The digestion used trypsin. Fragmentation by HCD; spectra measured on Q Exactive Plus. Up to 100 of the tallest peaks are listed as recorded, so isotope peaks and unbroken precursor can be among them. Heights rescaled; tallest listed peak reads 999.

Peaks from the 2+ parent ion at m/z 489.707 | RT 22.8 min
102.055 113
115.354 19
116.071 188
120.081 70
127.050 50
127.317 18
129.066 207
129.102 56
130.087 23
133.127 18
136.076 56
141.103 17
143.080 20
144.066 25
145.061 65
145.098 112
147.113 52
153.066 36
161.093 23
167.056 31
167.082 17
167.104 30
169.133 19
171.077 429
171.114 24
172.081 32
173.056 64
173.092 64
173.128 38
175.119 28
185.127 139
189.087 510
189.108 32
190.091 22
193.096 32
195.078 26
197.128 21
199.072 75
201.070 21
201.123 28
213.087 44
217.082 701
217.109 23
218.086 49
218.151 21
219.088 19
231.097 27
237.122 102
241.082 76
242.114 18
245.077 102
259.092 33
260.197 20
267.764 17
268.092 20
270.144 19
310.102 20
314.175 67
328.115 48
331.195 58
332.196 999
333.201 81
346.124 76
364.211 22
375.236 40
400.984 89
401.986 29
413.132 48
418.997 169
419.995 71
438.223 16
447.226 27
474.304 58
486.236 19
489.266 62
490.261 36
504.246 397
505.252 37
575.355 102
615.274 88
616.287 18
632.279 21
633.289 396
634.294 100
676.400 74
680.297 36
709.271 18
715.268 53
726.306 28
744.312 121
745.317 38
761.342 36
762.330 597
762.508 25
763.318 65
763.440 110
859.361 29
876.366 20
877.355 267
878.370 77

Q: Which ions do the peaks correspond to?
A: 185.127 -> y1, 332.196 -> y2, 447.226 -> y3, 504.246 -> y4, 633.289 -> y5, 762.330 -> y6, 877.355 -> y7, 217.082 -> b2, 346.124 -> b3, 486.236 -> y4-H2O, 615.274 -> y5-H2O, 744.312 -> y6-H2O, 199.072 -> b2-H2O, 328.115 -> b3-H2O, 189.087 -> a2, 145.061 -> internal GD-CO, 173.056 -> internal GD, 231.097 -> internal EE-CO, 241.082 -> internal EE-H2O, 245.077 -> internal DE, 259.092 -> internal EE, 102.055 -> immonium E, 120.081 -> immonium F, 190.091 -> a2 13C, 218.086 -> b2 13C, 333.201 -> y2 13C, 505.252 -> y4 13C, 634.294 -> y5 13C, 745.317 -> y6-H2O 13C

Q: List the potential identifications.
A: TDEEGDFR(+10)
ID confidence: 99%
Next best: nothing close